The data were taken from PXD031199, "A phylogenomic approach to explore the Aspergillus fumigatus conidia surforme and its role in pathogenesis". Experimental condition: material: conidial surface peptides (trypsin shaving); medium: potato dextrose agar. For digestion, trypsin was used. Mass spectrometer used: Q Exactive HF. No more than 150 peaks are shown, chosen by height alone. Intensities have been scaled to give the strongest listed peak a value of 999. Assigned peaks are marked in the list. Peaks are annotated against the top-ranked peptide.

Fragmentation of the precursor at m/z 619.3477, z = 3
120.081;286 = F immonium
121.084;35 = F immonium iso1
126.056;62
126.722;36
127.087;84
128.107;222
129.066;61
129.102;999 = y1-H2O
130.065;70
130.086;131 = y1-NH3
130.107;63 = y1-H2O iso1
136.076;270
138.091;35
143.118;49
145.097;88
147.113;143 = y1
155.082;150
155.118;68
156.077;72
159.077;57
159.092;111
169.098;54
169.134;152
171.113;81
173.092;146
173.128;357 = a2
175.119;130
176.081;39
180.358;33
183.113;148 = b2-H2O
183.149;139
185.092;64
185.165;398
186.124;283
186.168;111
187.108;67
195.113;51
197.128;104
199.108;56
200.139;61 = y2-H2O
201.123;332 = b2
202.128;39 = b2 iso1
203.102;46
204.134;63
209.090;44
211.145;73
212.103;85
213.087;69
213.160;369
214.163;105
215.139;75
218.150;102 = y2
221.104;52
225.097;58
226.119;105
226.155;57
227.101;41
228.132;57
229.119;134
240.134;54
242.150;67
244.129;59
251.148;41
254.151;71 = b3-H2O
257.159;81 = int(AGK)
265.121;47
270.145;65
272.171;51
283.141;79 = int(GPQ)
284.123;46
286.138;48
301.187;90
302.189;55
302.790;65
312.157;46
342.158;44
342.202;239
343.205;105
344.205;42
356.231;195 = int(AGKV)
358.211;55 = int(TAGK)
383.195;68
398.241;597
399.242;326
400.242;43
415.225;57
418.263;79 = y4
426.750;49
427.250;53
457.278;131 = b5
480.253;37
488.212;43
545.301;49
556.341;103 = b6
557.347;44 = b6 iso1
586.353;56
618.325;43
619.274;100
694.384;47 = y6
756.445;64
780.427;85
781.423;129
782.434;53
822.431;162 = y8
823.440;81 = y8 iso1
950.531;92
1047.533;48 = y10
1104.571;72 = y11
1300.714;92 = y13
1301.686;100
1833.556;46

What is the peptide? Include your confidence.
  VTAGKVPVGPQGAEFTVAK, 0.99

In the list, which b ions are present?
b2, b5 and b6.

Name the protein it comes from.
Crh-like protein 5 (crh5, Q8J0P4, Aspergillus fumigatus), residues 58 to 76 (shared; other genes: 1).

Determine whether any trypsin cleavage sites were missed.
1 (after K5).